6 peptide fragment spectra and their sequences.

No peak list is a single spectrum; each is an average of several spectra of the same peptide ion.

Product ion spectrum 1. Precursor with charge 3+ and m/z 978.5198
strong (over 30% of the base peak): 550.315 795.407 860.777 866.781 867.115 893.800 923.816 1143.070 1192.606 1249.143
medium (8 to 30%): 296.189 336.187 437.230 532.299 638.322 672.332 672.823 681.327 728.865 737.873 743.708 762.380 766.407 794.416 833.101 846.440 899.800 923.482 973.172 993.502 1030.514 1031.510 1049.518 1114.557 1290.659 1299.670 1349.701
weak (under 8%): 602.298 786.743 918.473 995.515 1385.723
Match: EVFKPETFAPGASILFTHSPAGVLTVAF
Chance of being right: 90%
Calculated mass: 2932.5375 Da
Annotation: 1192.606 [b23++], 1143.070 [b22++], 1249.143 [b24++], 550.315 [y5+], 794.416 [b15++], 1290.659 [b25-H2O++], 728.865 [b14-H2O++], 1049.518 [b9+], 681.327 [b13++], 737.873 [b14++], 1299.670 [b25++], 437.230 [y4+], 1030.514 [b19++], 1031.510 [b9-H2O+], 672.332 [b13-H2O++], 336.187 [y3+], 1114.557 [b21++], 672.823 [b13-NH3++], 602.298 [b11++], 918.473 [b17++]

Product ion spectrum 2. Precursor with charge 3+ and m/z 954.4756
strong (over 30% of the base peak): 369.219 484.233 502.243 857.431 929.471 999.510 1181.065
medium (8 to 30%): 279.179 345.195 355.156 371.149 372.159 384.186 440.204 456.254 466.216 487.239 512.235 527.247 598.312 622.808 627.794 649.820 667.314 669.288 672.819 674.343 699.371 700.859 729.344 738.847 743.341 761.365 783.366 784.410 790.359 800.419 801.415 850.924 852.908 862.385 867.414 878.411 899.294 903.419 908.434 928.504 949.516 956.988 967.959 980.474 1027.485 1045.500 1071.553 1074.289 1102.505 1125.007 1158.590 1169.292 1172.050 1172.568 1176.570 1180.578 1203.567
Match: EATSIPTTTTGTTAAAAGTSAAAGTTAASPPR
Chance of being right: 90%
Calculated mass: 2860.4050 Da
Annotation: 484.233 [b5-H2O+], 857.431 [y9+], 502.243 [b5+], 369.219 [y3+], 999.510 [y11+], 699.371 [y7+], 1172.568 [y27-NH3++ M+1], 456.254 [y4+], 783.366 [b8-H2O+], 850.924 [y20++], 371.149 [b4-H2O+], 649.820 [y15-NH3++], 1172.050 [y27-NH3++], 527.247 [y12-NH3++], 801.415 [b8+], 598.312 [y6+], 980.474 [y23++], 729.344 [y17++], 800.419 [y8+], 1180.578 [y27++]

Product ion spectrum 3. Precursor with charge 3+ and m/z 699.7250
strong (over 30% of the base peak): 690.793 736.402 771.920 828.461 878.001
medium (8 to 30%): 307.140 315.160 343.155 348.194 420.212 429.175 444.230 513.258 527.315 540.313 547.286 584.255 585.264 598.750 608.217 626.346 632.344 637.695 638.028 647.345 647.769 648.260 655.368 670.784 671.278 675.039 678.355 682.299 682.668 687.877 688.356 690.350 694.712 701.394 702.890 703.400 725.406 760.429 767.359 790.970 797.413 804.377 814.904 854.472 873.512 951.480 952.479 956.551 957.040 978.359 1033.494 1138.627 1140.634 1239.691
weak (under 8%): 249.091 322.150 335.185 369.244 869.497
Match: GEGVVIAPHVAGHLLGGTVWK
Chance of being right: 90%
Calculated mass: 2096.1531 Da
Annotation: 878.001 [y17++], 771.920 [y15++], 828.461 [y16++], 736.402 [y14++], 343.155 [b4+], 687.877 [y13++], 315.160 [a4+], 638.028 [y19+++ M+1], 760.429 [y7+], 637.695 [y19+++], 1138.627 [y11+], 873.512 [y8+], 626.346 [b7+], 647.345 [y6+], 369.244 [int. GVVI], 869.497 [y17-NH3++]

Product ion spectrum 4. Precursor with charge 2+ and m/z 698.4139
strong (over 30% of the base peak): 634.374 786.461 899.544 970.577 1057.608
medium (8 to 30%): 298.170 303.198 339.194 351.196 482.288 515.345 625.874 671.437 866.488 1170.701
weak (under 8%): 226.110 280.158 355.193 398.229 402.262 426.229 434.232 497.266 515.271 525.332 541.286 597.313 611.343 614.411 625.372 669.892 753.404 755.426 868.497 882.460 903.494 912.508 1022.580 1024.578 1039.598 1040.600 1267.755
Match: GAPLSALDGVLVGVK
Chance of being right: 99%
Calculated mass: 1394.8133 Da
Annotation: 634.374 [y13++], 1057.608 [y11+], 786.461 [y8+], 899.544 [y9+], 970.577 [y10+], 298.170 [int. PLS], 671.437 [y7+], 1170.701 [y12+], 625.874 [y13-NH3++], 515.345 [y5+], 339.194 [b4+], 482.288 [int. PLSAL], 303.198 [y3+], 497.266 [b6+], 426.229 [b5+], 402.262 [y4+], 226.110 [b3+], 597.313 [int. PLSALD], 398.229 [a5+], 625.372 [y13-H2O++], 1267.755 [y13+], 614.411 [y6+], 280.158 [int. PLS-H2O], 1040.600 [y11-NH3+], 1039.598 [y11-H2O+], 669.892 [y14++]

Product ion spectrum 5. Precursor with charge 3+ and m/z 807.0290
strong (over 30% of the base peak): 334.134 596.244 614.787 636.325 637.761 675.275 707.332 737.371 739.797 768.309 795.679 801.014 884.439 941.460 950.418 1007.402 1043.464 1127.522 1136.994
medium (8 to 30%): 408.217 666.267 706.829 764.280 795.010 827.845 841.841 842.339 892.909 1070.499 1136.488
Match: FGEWDEKDPSTGEGFTDIFNK
Chance of being right: 99%
Calculated mass: 2418.0652 Da
Annotation: 941.460 [y8+], 737.371 [y6+], 739.797 [b13++], 950.418 [y17++], 884.439 [y7+], 1043.464 [y18++], 801.014 [precursor-H2O+++], 1007.402 [b8+], 1136.994 [y20++ M+1], 636.325 [y5+], 1127.522 [y10+], 614.787 [y11++], 637.761 [b11-H2O++], 334.134 [b3+], 707.332 [y13++ M+1], 596.244 [b10++], 768.309 [b14++], 675.275 [b12++], 706.829 [y13++], 408.217 [y3+], 842.339 [b15++ M+1], 892.909 [y16++], 666.267 [b12-H2O++], 1136.488 [y20++], 1070.499 [y9+], 764.280 [b6+], 841.841 [b15++]

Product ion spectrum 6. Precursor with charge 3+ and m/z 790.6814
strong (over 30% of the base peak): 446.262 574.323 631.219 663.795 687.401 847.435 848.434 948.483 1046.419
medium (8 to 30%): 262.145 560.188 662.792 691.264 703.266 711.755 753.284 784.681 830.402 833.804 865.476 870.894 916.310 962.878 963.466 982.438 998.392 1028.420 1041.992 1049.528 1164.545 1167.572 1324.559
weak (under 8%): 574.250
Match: EGSDGNAGSSALC[Carbamidomethyl]DTTC[Carbamidomethyl]LQALSR
Chance of being right: 99%
Calculated mass: 2369.0224 Da
Annotation: 948.483 [y8+], 574.323 [y5+], 446.262 [y4+], 687.401 [y6+], 848.434 [y7+ M+1], 847.435 [y7+], 1046.419 [b12+], 631.219 [b7+], 1164.545 [y10+], 1028.420 [b12-H2O+], 560.188 [b6+], 662.792 [y11++], 784.681 [precursor-H2O+++], 1049.528 [y9+], 262.145 [y2+], 982.438 [y19-H2O++], 1324.559 [y11+], 830.402 [y7-NH3+], 916.310 [b11-NH3+], 574.250 [y10-NH3++]

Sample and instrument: Source organism: Zea mays. Fragment ions were generated by CID.